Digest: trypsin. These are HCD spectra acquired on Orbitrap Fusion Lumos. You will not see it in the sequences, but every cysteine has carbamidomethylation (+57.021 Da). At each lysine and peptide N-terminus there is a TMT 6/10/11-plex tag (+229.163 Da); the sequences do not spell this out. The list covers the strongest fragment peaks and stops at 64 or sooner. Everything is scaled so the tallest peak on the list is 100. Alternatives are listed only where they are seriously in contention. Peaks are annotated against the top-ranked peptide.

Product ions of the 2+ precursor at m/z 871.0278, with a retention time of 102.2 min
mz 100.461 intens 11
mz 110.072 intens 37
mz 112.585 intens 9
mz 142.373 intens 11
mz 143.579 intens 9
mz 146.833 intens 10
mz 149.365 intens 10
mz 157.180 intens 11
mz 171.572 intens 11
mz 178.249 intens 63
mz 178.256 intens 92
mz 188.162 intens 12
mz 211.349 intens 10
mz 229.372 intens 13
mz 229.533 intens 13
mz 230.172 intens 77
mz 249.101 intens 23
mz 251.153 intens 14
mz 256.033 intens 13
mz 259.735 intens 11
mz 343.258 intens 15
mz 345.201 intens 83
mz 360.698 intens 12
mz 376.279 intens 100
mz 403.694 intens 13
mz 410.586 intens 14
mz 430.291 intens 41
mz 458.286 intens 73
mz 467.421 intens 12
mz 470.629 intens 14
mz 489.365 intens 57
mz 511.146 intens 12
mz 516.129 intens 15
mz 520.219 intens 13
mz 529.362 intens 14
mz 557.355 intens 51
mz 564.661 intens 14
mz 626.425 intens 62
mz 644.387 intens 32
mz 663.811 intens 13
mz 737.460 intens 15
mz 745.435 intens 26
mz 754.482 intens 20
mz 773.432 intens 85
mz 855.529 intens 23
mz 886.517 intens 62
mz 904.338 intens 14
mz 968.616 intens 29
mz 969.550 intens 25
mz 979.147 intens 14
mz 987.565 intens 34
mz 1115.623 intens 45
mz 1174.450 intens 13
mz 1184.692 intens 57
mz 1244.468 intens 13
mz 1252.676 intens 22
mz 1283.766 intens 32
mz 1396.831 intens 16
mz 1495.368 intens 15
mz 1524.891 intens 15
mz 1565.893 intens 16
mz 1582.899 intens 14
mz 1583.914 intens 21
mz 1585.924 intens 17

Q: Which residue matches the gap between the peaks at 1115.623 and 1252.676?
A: The distance between the peaks is 137.053, which fits the residue mass of histidine (H), 137.059.

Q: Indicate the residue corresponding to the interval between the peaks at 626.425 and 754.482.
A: They sit 128.057 apart, and that matches glutamine (Q) (residue mass 128.059).

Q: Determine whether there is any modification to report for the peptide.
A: No, none.

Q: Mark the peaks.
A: 376.279 is y1; 773.432 is b5; 345.201 is b1; 230.172 is whole tag; 458.286 is b2; 626.425 is y3; 886.517 is b6; 489.365 is y2; 1184.692 is y8; 557.355 is b3; 1115.623 is b8; 430.291 is a2; 110.072 is imm(H); 987.565 is b7; 644.387 is b4; 1283.766 is y9; 968.616 is y6; 745.435 is a5; 969.550 is b7-H2O; 855.529 is y5; 1252.676 is b9; 754.482 is y4; 737.460 is y4-NH3; 529.362 is a3; 251.153 is int HL

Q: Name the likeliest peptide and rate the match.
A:
#1 DLVSELTQHLK, 0.99